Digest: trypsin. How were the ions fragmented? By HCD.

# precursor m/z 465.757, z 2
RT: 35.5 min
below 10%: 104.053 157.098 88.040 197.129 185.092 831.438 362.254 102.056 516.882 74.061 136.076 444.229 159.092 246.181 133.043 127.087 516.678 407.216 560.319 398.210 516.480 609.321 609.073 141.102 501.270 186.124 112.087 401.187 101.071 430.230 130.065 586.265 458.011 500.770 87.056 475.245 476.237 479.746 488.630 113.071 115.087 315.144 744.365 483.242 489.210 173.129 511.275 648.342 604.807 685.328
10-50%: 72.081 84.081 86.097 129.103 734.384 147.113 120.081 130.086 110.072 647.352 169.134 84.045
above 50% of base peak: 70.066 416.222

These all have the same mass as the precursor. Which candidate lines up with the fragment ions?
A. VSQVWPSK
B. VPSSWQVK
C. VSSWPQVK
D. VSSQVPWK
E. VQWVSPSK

Pick B, VPSSWQVK. Compare the matched b and y ions: 3 for A, 9 for B, 5 for C, 4 for D and 3 for E.

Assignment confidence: confident, 99%
Annotation: immonium P (70.066) | y7 2+ (416.222) | immonium V (72.081) | immonium K-NH3 (84.081) | y1-H2O (129.103) | y6 (734.384) | y1 (147.113) | y1-NH3 (130.086) | y5 (647.352) | a2 (169.134) | immonium Q-NH3 (84.045) | internal PS-CO (157.098) | b2 (197.129) | internal PS (185.092) | y7 (831.438) | immonium W (159.092) | y2 (246.181) | y7-H2O 2+ (407.216) | y4 (560.319) | immonium Q (101.071) | internal PSSWQ (586.265) | internal WQ (315.144) | internal SSWQ (489.210) | b6 (685.328)